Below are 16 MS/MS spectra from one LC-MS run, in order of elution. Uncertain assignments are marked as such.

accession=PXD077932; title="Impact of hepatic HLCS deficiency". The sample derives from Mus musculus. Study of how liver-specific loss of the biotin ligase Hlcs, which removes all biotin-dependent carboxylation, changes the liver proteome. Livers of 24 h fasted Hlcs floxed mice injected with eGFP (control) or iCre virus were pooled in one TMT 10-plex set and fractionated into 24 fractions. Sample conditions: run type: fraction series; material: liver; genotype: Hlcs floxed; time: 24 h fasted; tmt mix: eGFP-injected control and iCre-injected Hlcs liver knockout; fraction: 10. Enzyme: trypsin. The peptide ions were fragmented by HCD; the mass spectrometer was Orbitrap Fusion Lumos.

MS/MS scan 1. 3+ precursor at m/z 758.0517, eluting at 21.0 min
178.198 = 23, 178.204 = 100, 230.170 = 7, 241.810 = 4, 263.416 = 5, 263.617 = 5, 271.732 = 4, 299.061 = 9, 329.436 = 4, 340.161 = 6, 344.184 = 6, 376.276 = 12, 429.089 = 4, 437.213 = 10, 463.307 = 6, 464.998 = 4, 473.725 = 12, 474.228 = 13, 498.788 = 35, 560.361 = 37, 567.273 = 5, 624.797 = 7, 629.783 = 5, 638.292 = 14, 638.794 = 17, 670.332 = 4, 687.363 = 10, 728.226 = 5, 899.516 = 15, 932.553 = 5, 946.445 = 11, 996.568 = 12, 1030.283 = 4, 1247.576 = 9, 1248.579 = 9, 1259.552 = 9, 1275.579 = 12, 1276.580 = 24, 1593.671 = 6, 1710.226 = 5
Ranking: {"[+229.1629]-RDADSGDSQNPPNQPSK[+229.1629] at M+1": 0.90}
Backbone bonds with an ion: 8 of 16 | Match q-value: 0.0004
Fragment matches: 230.170 cleaved tag | 340.161 internal-QNP | 344.184 b4++ | 376.276 y1 | 437.213 internal-QNPP | 463.307 y2 | 473.725 b7++ | 474.228 b7++ M+1 | 498.788 y7++ | 560.361 y3 | 567.273 y14+++ | 629.783 b10-NH3++ | 638.292 b10++ | 638.794 b10++ M+1 | 670.332 b4-NH3 | 687.363 b4 | 899.516 y6 | 946.445 b7 | 996.568 y7 | 1247.576 a10 | 1248.579 a10 M+1 | 1275.579 b10 | 1276.580 b10 M+1

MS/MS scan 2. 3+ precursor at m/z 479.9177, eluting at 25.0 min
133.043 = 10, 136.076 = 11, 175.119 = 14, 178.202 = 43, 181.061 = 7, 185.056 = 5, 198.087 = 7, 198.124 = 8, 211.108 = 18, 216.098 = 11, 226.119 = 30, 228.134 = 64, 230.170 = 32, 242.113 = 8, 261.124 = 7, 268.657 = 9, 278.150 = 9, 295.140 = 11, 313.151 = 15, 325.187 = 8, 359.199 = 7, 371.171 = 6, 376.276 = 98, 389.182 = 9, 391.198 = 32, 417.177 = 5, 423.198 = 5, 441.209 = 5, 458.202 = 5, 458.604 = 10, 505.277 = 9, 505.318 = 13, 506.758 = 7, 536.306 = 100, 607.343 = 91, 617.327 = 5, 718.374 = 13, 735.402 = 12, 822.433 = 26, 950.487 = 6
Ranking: {"VQYPQSQAC[+57.0215]K[+229.1629]": 0.99}
Backbone bonds with an ion: 8 of 9 | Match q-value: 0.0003
Fragment matches: 133.043 immonium C(cam) | 136.076 immonium Y | 198.087 internal-QS-H2O | 198.124 internal-PQ-CO | 211.108 b2-NH3 | 216.098 internal-QS | 226.119 internal-PQ | 228.134 b2 | 230.170 cleaved tag | 261.124 internal-YP | 268.657 y2++ | 295.140 internal-PQS-H2O | 313.151 internal-PQS | 376.276 y1 | 389.182 internal-QYP | 391.198 b3 | 441.209 internal-PQSQ | 536.306 y2 | 607.343 y3 | 718.374 y4-NH3 | 735.402 y4 | 822.433 y5 | 950.487 y6

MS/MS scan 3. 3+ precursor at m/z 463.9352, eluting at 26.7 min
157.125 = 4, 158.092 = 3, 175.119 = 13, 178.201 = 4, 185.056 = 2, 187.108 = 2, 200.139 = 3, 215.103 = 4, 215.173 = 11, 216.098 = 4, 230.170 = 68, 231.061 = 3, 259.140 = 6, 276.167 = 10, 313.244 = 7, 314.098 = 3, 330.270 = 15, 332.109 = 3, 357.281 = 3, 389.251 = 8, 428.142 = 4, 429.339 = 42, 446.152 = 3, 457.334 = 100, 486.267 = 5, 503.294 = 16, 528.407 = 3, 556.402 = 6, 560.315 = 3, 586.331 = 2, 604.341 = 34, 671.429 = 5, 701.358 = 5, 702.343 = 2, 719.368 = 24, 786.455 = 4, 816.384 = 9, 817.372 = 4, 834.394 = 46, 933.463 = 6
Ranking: {"K[+229.1629]VVDDTNITR": 0.90, "[+229.1629]-KVVDDTNITR": 0.05}
These differ only in where the modification sits.
Backbone bonds with an ion: 8 of 9 | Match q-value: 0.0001
Fragment matches under the best match: 158.092 y1-NH3 | 175.119 y1 | 187.108 internal-VD-CO | 215.103 internal-VD | 216.098 internal-TN | 230.170 cleaved tag | 231.061 internal-DD | 259.140 y2-NH3 | 276.167 y2 | 314.098 internal-DDT-H2O | 330.270 a1 | 332.109 internal-DDT | 389.251 y3 | 429.339 a2 | 446.152 internal-DDTN | 457.334 b2 | 486.267 y4-NH3 | 503.294 y4 | 528.407 a3 | 556.402 b3 | 586.331 y5-H2O | 604.341 y5 | 671.429 b4 | 701.358 y6-H2O | 702.343 y6-NH3 | 719.368 y6 | 786.455 b5 | 816.384 y7-H2O | 817.372 y7-NH3 | 834.394 y7 | 933.463 y8

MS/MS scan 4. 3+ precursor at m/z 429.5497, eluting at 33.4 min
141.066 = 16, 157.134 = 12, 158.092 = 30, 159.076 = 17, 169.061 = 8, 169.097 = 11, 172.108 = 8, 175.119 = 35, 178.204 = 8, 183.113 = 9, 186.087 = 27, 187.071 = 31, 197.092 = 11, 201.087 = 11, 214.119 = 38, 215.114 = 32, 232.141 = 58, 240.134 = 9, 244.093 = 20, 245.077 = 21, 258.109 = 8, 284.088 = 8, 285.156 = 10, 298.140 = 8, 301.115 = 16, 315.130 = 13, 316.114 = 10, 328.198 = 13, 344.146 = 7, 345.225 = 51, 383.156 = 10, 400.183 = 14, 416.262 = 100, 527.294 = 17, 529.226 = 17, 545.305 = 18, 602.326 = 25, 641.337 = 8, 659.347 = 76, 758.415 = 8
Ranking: {"VNADEVGGEALGR": 0.99}
Backbone bonds with an ion: 11 of 12 | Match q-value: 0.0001
Fragment matches: 158.092 y1-NH3 | 159.076 internal-AD-CO | 175.119 y1 | 186.087 internal-NA | 187.071 internal-AD | 197.092 b2-NH3 | 201.087 internal-EA | 214.119 b2 | 215.114 y2-NH3 | 232.141 y2 | 244.093 internal-GGE | 245.077 internal-DE | 258.109 internal-GEA | 285.156 b3 | 301.115 internal-NAD | 315.130 internal-GGEA | 316.114 internal-ADE | 328.198 y3-NH3 | 344.146 internal-DEV | 345.225 y3 | 383.156 b4-NH3 | 400.183 b4 | 416.262 y4 | 527.294 y5-H2O | 529.226 b5 | 545.305 y5 | 602.326 y6 | 641.337 y7-H2O | 659.347 y7 | 758.415 y8

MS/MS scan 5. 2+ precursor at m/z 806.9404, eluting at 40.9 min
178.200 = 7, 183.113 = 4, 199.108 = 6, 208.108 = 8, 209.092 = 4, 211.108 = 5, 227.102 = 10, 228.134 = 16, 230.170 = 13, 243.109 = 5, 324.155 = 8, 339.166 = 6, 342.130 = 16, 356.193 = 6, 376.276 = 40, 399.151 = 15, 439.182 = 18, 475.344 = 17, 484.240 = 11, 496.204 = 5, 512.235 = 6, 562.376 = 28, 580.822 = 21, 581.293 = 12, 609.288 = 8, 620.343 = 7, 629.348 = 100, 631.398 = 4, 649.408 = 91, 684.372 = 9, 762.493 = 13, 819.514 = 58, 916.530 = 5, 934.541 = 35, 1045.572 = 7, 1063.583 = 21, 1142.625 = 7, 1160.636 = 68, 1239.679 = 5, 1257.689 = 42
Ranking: {"LNQPPEDGISSVK[+229.1629]": 0.99}
Backbone bonds with an ion: 11 of 12 | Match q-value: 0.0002
Fragment matches: 199.108 internal-PE-CO | 209.092 internal-PE-H2O | 211.108 b2-NH3 | 227.102 internal-PE | 228.134 b2 | 230.170 cleaved tag | 243.109 internal-NQ | 324.155 internal-PPE | 339.166 b3-NH3 | 342.130 internal-PED | 356.193 b3 | 376.276 y1 | 399.151 internal-PEDG | 439.182 internal-PPED | 475.344 y2 | 496.204 internal-PPEDG | 512.235 internal-PEDGI | 562.376 y3 | 580.822 y9++ | 609.288 internal-PPEDGI | 620.343 y10-H2O++ | 629.348 y10++ | 631.398 y4-H2O | 649.408 y4 | 684.372 y11-H2O++ | 762.493 y5 | 819.514 y6 | 916.530 y7-H2O | 934.541 y7 | 1045.572 y8-H2O | 1063.583 y8 | 1142.625 y9-H2O | 1160.636 y9 | 1239.679 y10-H2O | 1257.689 y10

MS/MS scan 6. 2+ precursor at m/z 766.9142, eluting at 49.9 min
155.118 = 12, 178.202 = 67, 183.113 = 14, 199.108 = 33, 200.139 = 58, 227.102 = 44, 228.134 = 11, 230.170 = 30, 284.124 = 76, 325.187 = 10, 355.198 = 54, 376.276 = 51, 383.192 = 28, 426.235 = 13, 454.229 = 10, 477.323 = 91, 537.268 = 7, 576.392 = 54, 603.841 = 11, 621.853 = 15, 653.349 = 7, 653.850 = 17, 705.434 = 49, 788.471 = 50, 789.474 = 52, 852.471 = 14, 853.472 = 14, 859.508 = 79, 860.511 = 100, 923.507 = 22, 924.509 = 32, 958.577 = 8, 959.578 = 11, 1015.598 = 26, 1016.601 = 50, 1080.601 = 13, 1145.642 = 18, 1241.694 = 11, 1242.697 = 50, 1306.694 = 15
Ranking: {"NLPEGVAM[+15.9949]EVTK[+229.1629]": 0.99}
Backbone bonds with an ion: 9 of 11 | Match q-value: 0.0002
Fragment matches: 200.139 a2 | 228.134 b2 | 230.170 cleaved tag | 284.124 internal-PEG | 325.187 b3 | 376.276 y1 | 383.192 internal-PEGV | 426.235 a4 | 454.229 b4 | 477.323 y2 | 576.392 y3 | 653.349 y10++ | 705.434 y4 | 788.471 y5-CH4SO | 852.471 y5 | 853.472 y5 M+1 | 859.508 y6-CH4SO | 923.507 y6 | 958.577 y7-CH4SO | 1015.598 y8-CH4SO | 1241.694 y10-CH4SO

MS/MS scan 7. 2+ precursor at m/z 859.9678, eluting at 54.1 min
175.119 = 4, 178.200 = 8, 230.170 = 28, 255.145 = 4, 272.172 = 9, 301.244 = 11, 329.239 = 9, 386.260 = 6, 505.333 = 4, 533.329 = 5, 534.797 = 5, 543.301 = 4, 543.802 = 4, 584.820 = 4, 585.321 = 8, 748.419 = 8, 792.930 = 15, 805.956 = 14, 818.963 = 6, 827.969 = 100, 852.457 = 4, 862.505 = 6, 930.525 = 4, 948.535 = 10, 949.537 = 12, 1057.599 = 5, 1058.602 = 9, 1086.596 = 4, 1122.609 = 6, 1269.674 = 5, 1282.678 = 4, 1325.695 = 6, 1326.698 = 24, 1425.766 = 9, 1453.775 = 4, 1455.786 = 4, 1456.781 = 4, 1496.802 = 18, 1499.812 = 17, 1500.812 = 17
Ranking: {"[+229.1629]-VGFTNISHM[+15.9949]LTPR at M+1": 0.99}
Backbone bonds with an ion: 8 of 12 | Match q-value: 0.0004
Fragment matches: 175.119 y1 | 230.170 cleaved tag | 255.145 y2-NH3 | 272.172 y2 | 301.244 a1 | 329.239 b1 | 386.260 b2 | 505.333 a3 | 533.329 b3 | 543.301 b8++ | 543.802 b8++ M+1 | 748.419 b5 | 930.525 b7-H2O | 948.535 b7 | 949.537 b7 M+1 | 1325.695 y12-CH4SO | 1326.698 y12-CH4SO M+1

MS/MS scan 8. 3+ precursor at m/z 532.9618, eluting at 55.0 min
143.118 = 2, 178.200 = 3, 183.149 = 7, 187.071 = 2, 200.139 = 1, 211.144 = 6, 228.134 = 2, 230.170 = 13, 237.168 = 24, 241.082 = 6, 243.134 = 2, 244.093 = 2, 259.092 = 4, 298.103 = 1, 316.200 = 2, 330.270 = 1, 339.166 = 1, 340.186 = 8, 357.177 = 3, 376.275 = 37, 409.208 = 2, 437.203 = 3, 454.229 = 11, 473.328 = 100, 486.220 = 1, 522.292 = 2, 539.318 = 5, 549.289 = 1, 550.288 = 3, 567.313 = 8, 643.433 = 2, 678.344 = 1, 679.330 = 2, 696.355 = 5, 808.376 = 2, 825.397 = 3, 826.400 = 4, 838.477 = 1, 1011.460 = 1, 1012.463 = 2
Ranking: {"PLENLEEEGLPK[+229.1629]": 0.99}
Backbone bonds with an ion: 10 of 11 | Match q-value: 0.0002
Fragment matches: 183.149 a2 | 187.071 internal-EG | 200.139 internal-NL-CO | 211.144 b2 | 228.134 internal-NL | 230.170 cleaved tag | 237.168 y2++ | 241.082 internal-EE-H2O | 243.134 internal-LE | 244.093 internal-EN | 259.092 internal-EE | 339.166 internal-LEN-H2O | 340.186 b3 | 357.177 internal-LEN | 376.275 y1 | 437.203 b4-NH3 | 454.229 b4 | 473.328 y2 | 486.220 internal-ENLE | 539.318 a5 | 550.288 b5-NH3 | 567.313 b5 | 643.433 y4 | 678.344 b6-H2O | 679.330 b6-NH3 | 696.355 b6 | 808.376 b7-NH3 | 825.397 b7 | 1011.460 b9

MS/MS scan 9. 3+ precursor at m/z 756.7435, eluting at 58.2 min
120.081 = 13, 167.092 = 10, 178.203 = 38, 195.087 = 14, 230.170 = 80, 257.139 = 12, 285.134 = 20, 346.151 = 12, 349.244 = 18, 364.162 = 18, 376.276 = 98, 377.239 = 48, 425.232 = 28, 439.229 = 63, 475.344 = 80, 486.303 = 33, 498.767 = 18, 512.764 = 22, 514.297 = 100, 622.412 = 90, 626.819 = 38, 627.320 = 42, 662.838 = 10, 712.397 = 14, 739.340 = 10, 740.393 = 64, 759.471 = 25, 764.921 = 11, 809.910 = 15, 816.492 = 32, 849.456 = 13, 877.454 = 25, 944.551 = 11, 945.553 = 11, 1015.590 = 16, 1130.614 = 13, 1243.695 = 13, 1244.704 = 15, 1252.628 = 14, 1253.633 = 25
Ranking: {"[+229.1629]-FHPEHFLDAQGHFVK[+229.1629] at M+1": 0.99}
Backbone bonds with an ion: 13 of 14 | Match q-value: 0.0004
Fragment matches: 120.081 immonium F | 167.092 internal-GH-CO | 195.087 internal-GH | 230.170 cleaved tag | 257.139 internal-HF-CO | 285.134 internal-HF | 346.151 internal-HPE-H2O | 349.244 a1 | 364.162 internal-HPE | 376.276 y1 | 377.239 b1 | 439.229 b5++ | 475.344 y2 | 486.303 a2 | 512.764 b6++ | 514.297 b2 | 622.412 y3 | 626.819 b8++ | 627.320 b8++ M+1 | 712.397 a4 | 739.340 internal-PEHFLD | 740.393 b4 | 759.471 y4 | 816.492 y5 | 849.456 a5 | 877.454 b5 | 944.551 y6 | 945.553 y6 M+1 | 1015.590 y7 | 1130.614 y8 | 1243.695 y9 | 1244.704 y9 M+1 | 1252.628 b8 | 1253.633 b8 M+1

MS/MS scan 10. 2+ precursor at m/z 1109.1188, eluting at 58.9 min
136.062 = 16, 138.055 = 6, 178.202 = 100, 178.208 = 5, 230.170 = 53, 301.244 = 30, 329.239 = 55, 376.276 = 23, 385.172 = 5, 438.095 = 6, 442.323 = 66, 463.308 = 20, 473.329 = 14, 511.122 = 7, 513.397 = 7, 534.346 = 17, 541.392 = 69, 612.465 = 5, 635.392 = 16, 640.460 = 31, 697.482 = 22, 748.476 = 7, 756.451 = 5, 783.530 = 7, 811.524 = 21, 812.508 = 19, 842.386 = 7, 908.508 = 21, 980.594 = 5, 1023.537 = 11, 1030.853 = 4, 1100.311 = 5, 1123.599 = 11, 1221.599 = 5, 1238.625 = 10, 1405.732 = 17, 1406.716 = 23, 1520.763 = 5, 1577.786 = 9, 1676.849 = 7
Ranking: {"[+229.1629]-VIVVGNPANTN[+0.9840]C[+57.0215]LTASK[+229.1629]": 0.75, "[+229.1629]-VIVVGNPAN[+0.9840]TNC[+57.0215]LTASK[+229.1629]": 0.15, "[+229.1629]-VIVVGN[+0.9840]PANTNC[+57.0215]LTASK[+229.1629]": 0.05}
These differ only in where the modification sits.
Fragment matches under the best match: 230.170 cleaved tag | 301.244 a1 | 329.239 b1 | 376.276 y1 | 442.323 b2 | 463.308 y2 | 513.397 a3 | 534.346 y3 | 541.392 b3 | 612.465 a4 | 635.392 y4 | 640.460 b4 | 697.482 b5 | 748.476 y5 | 783.530 a6 | 811.524 b6 | 908.508 y6 | 1023.537 y7 | 1221.599 y9-NH3 | 1238.625 y9 | 1406.716 y11 | 1520.763 y12 | 1577.786 y13 | 1676.849 y14

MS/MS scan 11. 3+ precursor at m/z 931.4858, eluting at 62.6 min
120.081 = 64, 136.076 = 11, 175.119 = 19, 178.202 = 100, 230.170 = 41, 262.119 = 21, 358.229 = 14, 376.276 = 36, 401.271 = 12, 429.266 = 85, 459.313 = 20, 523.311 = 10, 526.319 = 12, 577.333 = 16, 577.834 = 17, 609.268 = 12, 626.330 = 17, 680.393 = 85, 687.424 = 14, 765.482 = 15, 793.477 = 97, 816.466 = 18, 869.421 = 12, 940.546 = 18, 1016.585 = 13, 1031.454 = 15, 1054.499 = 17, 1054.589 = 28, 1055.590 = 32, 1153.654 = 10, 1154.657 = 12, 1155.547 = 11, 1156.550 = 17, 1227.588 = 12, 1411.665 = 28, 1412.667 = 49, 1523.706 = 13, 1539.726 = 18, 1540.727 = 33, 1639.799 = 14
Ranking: {"[+229.1629]-AGAPPGLFNVVQGGAATGQFLC[+57.0215]HHR at M+1": 0.99}
Backbone bonds with an ion: 15 of 24 | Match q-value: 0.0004
Fragment matches: 120.081 immonium F | 175.119 y1 | 230.170 cleaved tag | 262.119 internal-FN | 358.229 b2 | 401.271 a3 | 429.266 b3 | 526.319 b4 | 609.268 y4 | 626.330 internal-PPGLFN | 680.393 b6 | 765.482 a7 | 793.477 b7 | 869.421 y6 | 940.546 b8 | 1054.499 y8 | 1054.589 b9 | 1055.590 b9 M+1 | 1153.654 b10 | 1154.657 b10 M+1 | 1155.547 y9 | 1156.550 y9 M+1 | 1411.665 y13 | 1412.667 y13 M+1 | 1539.726 y14 | 1540.727 y14 M+1

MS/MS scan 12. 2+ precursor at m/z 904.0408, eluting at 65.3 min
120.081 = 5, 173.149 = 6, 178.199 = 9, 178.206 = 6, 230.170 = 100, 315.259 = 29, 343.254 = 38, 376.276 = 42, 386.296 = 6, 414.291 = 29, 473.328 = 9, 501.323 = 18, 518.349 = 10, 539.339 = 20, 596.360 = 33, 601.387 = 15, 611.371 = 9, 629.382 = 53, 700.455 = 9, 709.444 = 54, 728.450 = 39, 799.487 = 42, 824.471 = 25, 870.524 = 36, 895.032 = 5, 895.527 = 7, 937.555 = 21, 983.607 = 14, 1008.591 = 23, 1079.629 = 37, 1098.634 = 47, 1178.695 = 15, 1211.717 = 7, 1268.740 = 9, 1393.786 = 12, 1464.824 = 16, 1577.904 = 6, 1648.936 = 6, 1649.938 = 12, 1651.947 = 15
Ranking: {"[+229.1629]-IASQVAALDLGYK[+229.1629]": 0.99}
Backbone bonds with an ion: 12 of 12 | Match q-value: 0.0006
Fragment matches: 230.170 cleaved tag | 315.259 a1 | 343.254 b1 | 376.276 y1 | 386.296 a2 | 414.291 b2 | 473.328 a3 | 501.323 b3 | 539.339 y2 | 596.360 y3 | 601.387 a4 | 611.371 b4-H2O | 629.382 b4 | 700.455 a5 | 709.444 y4 | 728.450 b5 | 799.487 b6 | 824.471 y5 | 870.524 b7 | 895.032 parent-H2O++ | 895.527 parent-NH3++ | 937.555 y6 | 983.607 b8 | 1008.591 y7 | 1079.629 y8 | 1098.634 b9 | 1178.695 y9 | 1211.717 b10 | 1268.740 b11 | 1393.786 y11 | 1464.824 y12

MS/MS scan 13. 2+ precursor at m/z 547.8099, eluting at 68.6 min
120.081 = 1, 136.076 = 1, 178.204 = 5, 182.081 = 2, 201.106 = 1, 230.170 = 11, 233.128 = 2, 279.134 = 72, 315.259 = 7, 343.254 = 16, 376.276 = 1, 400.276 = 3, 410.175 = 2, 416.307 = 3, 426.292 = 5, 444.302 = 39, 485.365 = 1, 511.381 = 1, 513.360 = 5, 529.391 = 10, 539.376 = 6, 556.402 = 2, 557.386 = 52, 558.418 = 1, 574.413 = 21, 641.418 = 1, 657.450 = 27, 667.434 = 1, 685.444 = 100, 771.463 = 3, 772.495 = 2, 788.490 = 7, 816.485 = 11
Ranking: {"[+229.1629]-LTLQMPY": 0.99}
Backbone bonds with an ion: 6 of 6 | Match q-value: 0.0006
Fragment matches: 136.076 immonium Y | 182.081 y1 | 230.170 cleaved tag | 279.134 y2 | 315.259 a1 | 343.254 b1 | 410.175 y3 | 416.307 a2 | 426.292 b2-H2O | 444.302 b2 | 529.391 a3 | 539.376 b3-H2O | 557.386 b3 | 657.450 a4 | 667.434 b4-H2O | 685.444 b4 | 788.490 a5 | 816.485 b5

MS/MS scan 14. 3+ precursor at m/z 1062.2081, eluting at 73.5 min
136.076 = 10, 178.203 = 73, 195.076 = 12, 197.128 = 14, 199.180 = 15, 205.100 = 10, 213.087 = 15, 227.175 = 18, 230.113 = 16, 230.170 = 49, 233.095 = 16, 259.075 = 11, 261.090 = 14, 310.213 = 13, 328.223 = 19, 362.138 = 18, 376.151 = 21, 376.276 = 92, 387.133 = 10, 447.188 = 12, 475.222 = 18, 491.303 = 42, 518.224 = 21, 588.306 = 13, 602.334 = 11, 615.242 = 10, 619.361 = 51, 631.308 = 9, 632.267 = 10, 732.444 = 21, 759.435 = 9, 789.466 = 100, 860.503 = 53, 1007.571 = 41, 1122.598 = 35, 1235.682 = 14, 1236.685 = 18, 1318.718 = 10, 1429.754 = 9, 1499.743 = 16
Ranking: {"LLTMEINPDYAAITQQM[+15.9949]LDFAGLQDK[+229.1629]": 0.90}
Backbone bonds with an ion: 12 of 25 | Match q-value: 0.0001
Fragment matches: 136.076 immonium Y | 199.180 a2 | 205.100 internal-TM-CO | 213.087 internal-PD | 227.175 b2 | 230.113 internal-TQ | 230.170 cleaved tag | 233.095 internal-TM | 261.090 internal-ME | 310.213 b3-H2O | 328.223 b3 | 362.138 internal-TME | 376.151 internal-PDY | 376.276 y1 | 447.188 internal-PDYA | 475.222 internal-LTME | 491.303 y2 | 518.224 internal-PDYAA | 588.306 b5 | 602.334 y3-NH3 | 619.361 y3 | 631.308 internal-PDYAAI | 732.444 y4 | 789.466 y5 | 860.503 y6 | 1007.571 y7 | 1122.598 y8 | 1235.682 y9 | 1236.685 y9 M+1 | 1318.718 y10-CH4SO

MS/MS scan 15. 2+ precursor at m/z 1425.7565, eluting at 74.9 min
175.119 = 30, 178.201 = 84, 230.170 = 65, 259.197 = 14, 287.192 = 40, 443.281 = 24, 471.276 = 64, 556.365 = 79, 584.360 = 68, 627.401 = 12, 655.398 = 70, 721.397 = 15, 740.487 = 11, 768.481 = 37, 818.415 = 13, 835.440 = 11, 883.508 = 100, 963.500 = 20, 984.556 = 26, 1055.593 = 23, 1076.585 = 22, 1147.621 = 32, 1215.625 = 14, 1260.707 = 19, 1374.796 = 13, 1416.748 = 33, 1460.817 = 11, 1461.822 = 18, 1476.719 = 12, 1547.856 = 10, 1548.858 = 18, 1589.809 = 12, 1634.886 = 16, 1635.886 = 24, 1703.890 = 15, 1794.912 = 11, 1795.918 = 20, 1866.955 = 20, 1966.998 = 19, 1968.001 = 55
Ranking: {"[+229.1629]-GPSIALDTAC[+57.0215]SSSLLALQNAYQAIR at M+1": 0.99}
Backbone bonds with an ion: 19 of 24 | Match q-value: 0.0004
Fragment matches: 175.119 y1 | 230.170 cleaved tag | 259.197 a1 | 287.192 b1 | 443.281 a3 | 471.276 b3 | 556.365 a4 | 584.360 b4 | 627.401 a5 | 655.398 b5 | 721.397 y6 | 740.487 a6 | 768.481 b6 | 818.415 y7-NH3 | 835.440 y7 | 883.508 b7 | 963.500 y8 | 984.556 b8 | 1055.593 b9 | 1076.585 y9 | 1147.621 y10 | 1215.625 b10 | 1260.707 y11 | 1416.748 parent-NH3++ | 1460.817 y13 | 1461.822 y13 M+1 | 1476.719 b13 | 1547.856 y14 | 1548.858 y14 M+1 | 1589.809 b14 | 1634.886 y15 | 1635.886 y15 M+1 | 1794.912 y16 | 1795.918 y16 M+1 | 1966.998 y18 | 1968.001 y18 M+1

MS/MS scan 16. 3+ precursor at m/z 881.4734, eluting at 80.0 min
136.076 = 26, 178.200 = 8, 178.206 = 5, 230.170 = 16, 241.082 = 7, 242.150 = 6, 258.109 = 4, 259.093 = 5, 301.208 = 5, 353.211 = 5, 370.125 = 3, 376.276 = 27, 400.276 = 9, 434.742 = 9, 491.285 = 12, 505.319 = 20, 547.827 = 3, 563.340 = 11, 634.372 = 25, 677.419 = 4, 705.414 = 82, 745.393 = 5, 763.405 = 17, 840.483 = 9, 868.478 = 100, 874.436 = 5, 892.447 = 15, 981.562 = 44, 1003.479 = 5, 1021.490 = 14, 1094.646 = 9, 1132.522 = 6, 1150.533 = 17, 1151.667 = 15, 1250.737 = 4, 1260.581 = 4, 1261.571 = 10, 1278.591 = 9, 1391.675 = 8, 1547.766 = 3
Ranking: {"[+229.1629]-AVYAAYILGVLQEEEEEEK[+229.1629] at M+1": 0.99}
Backbone bonds with an ion: 17 of 18 | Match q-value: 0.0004
Fragment matches: 136.076 immonium Y | 230.170 cleaved tag | 241.082 internal-EE-H2O | 242.150 internal-LQ | 258.109 internal-QE | 259.093 internal-EE | 301.208 b1 | 376.276 y1 | 400.276 b2 | 505.319 y2 | 563.340 b3 | 634.372 b4 | 677.419 a5 | 705.414 b5 | 745.393 y4-H2O | 763.405 y4 | 840.483 a6 | 868.478 b6 | 874.436 y5-H2O | 892.447 y5 | 981.562 b7 | 1003.479 y6-H2O | 1021.490 y6 | 1094.646 b8 | 1132.522 y7-H2O | 1150.533 y7 | 1151.667 b9 | 1250.737 b10 | 1260.581 y8-H2O | 1261.571 y8-NH3 | 1278.591 y8 | 1391.675 y9 | 1547.766 y11